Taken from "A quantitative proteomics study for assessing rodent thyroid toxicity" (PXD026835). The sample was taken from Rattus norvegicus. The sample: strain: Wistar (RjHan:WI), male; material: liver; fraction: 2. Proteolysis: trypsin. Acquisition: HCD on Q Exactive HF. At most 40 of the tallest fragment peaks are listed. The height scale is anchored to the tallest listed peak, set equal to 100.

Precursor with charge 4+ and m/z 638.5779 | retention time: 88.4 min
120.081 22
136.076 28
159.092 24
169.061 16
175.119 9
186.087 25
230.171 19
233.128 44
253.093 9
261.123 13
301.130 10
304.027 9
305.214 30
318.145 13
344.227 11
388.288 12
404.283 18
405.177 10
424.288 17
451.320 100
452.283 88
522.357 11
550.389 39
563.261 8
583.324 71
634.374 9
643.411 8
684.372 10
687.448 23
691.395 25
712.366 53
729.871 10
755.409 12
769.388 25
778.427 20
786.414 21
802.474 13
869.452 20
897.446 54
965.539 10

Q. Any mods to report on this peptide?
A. Yes, specifically a TMTpro tag on the N-terminus and a TMTpro tag on K16.

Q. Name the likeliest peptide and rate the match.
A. [+304.2071]-FMEGQVPYGSWYDHVK[+304.2071]
Probability correct: 99%

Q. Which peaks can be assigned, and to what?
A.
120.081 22 immonium F
136.076 28 immonium Y
159.092 24 immonium W
169.061 16 ?
175.119 9 ?
186.087 25 int GQ
230.171 19 ?
233.128 44 int PY-CO
253.093 9 int DH
261.123 13 int PY
301.130 10 ?
304.027 9 ?
305.214 30 intact tag
318.145 13 int PYG
344.227 11 y3 2+
388.288 12 ?
404.283 18 ?
405.177 10 int PYGS
424.288 17 a1
451.320 100 y1
452.283 88 b1
522.357 11 ?
550.389 39 y2
563.261 8 ?
583.324 71 b2
634.374 9 ?
643.411 8 ?
684.372 10 a3
687.448 23 y3
691.395 25 ?
712.366 53 b3
729.871 10 y9 2+
755.409 12 ?
769.388 25 b4
778.427 20 ?
786.414 21 ?
802.474 13 y4
869.452 20 a5
897.446 54 b5
965.539 10 y5

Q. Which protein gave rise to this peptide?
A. Sulfotransferase 1E1 (Sult1e1, P52844), residues 162 to 177 (not unique: other genes encoding it, 1).

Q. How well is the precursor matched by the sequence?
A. The m/z should be 638.5788 in theory, so the error is -1.5 ppm.

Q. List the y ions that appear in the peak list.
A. y1, y2, y3, y4, y5 and y9.

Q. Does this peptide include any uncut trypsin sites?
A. None.